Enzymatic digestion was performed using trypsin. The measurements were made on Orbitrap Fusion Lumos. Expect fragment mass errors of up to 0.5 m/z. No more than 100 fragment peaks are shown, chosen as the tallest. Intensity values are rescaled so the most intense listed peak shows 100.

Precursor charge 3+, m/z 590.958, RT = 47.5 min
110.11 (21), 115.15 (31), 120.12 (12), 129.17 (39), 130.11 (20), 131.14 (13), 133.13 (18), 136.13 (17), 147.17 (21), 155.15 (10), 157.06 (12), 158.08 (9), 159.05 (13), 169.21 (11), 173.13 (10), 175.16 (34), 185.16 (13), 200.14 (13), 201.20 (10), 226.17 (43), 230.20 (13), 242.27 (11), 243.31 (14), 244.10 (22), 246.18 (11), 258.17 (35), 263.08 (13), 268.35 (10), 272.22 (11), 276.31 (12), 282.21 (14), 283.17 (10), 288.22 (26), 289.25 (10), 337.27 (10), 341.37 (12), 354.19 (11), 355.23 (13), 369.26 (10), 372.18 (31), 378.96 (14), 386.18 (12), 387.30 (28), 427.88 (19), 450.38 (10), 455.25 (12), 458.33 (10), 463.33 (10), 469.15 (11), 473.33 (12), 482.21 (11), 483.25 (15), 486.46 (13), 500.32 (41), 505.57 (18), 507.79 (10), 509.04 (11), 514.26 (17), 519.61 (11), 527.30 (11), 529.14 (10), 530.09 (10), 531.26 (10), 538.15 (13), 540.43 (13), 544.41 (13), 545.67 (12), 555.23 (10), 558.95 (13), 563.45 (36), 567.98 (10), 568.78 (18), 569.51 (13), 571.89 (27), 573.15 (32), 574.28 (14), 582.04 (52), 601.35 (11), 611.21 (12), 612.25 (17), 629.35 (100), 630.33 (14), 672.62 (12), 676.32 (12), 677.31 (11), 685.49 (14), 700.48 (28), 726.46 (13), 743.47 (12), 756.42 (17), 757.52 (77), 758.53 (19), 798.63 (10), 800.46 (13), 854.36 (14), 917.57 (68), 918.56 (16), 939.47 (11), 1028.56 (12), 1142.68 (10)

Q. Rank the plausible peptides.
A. KNEPC(+57.02)PQC(+57.02)GAELVIR (confidence 99%)

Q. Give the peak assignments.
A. y1 175.16, b2-NH3 226.17, y2 288.22, b3-H2O 354.19, b3-NH3 355.23, y3-H2O 369.26, b3 372.18, y3 387.30, b7++ 427.88, y4 500.32, b8++ 507.79, b10++ or y10++ 571.89, a5 601.35, b5-NH3 612.25, y5 or b5 629.35, y6 700.48, y7 757.52, y7 isotope 758.53, b7 854.36, y8 917.57, y8 isotope 918.56, y10 1142.68